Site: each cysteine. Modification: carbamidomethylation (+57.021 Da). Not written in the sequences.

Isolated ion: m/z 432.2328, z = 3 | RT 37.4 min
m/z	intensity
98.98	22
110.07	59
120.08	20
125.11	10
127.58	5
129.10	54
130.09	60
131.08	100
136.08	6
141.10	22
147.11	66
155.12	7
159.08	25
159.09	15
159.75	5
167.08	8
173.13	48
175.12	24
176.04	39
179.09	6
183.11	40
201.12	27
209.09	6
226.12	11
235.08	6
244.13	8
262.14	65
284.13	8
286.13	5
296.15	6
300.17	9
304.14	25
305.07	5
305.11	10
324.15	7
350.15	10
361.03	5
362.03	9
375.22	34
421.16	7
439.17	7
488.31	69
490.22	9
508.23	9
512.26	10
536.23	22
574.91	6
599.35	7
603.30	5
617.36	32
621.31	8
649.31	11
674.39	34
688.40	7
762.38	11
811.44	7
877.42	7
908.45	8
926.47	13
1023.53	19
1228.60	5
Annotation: {"immonium H": 110.07, "y1-H2O": 129.10, "y1-NH3": 130.09, "int(SA-CO)": 131.08, "y1": 147.11, "int(SA)": 159.08, "immonium W": 159.09, "a2": 173.13, "b2-H2O": 183.11, "b2": 201.12, "y2-H2O": 244.13, "y2": 262.14, "int(APS[+27.9949])": 284.13, "int(HW-CO)": 296.15, "int(WL)": 300.17, "int(HW)": 324.15, "int(PS[+27.9949]H)": 350.15, "y3": 375.22, "int(S[+27.9949]HW-H2O)": 421.16, "int(S[+27.9949]HW)": 439.17, "y4": 488.31, "y8++": 512.26, "int(PS[+27.9949]HW)": 536.23, "b6": 621.31, "int(PS[+27.9949]HWL)": 649.31, "y5": 674.39, "y6": 811.44, "y7-H2O": 908.45, "y7": 926.47, "y8": 1023.53}
Proposed peptides:
- LSAPS[+27.9949]HWLLDK (confidence 0.90)
Mods: formylation on S5
Formula: C60H91N15O17
Monoisotopic mass: 1293.6717 Da
Precursor error: +3.7 ppm
Share of listed intensity explained: 71%
Bond coverage: 9 of 10
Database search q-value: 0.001
Protein match: 40S ribosomal protein S4 (SMACR_05267, A0A8S9A292)
Position in protein: 12-22
Organism: Sordaria macrospora
Observed mass: 1293.677 Da
Order taken from the database: L1-S2

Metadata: Species sampled: Sordaria macrospora. The study compares the proteomes of wild-type Sordaria macrospora sexual spores (ascospores) and vegetative mycelium to understand spore stress resistance. Three biological replicates per stage were analysed by label-free quantitative LC-MS after gel fractionation of each sample. Mycelium (liquid SWG, 4 days) or ascospores (solid SWG, 9-12 days) ground in liquid nitrogen, lysed; 12% SDS-PAGE lanes cut into 6 slices, in-gel digestion, C18 STAGE tips; nanoLC C18 on Q Exactive HF, data-dependent top-10 HCD. Sample details: genotype: wild type; medium: SWG medium. Digestion of the proteins employed trypsin. Fragment spectra were generated by HCD and measured on Q Exactive HF.